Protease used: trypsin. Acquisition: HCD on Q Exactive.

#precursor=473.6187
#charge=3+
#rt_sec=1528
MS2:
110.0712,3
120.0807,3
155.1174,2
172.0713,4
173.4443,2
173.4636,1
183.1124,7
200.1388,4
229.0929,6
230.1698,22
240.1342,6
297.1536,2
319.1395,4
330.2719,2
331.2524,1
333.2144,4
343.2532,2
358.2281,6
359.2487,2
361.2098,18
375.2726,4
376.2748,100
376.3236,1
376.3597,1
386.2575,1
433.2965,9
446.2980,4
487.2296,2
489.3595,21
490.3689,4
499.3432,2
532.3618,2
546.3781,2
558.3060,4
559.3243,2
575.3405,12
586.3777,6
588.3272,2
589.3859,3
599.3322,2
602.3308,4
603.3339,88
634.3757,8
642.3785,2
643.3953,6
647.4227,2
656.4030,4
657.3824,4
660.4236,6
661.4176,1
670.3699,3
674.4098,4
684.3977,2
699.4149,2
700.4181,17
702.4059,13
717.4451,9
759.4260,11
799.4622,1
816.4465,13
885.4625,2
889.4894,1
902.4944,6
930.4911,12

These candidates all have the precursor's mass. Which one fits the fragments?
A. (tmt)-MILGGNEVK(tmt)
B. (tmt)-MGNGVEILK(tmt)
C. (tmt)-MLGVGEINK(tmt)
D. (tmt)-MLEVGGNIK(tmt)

Answer: D
In terms of matched b and y ions, the counts are 2 for A, 4 for B, 3 for C and 10 for D.

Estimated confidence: 0.99
Assigned peaks:
int(GN) 172.0713
int(GGN) 229.0929
whole tag 230.1698
a1 333.2144
y1-NH3 359.2487
b1 361.2098
y1 376.2748
a2 446.2980
y2 489.3595
a3 575.3405
y3-NH3 586.3777
b3 603.3339
y4-NH3 643.3953
y4 660.4236
a4 674.4098
b4-H2O 684.3977
y5-NH3 700.4181
b4 702.4059
y5 717.4451
b5 759.4260
b6 816.4465
a7 902.4944
b7 930.4911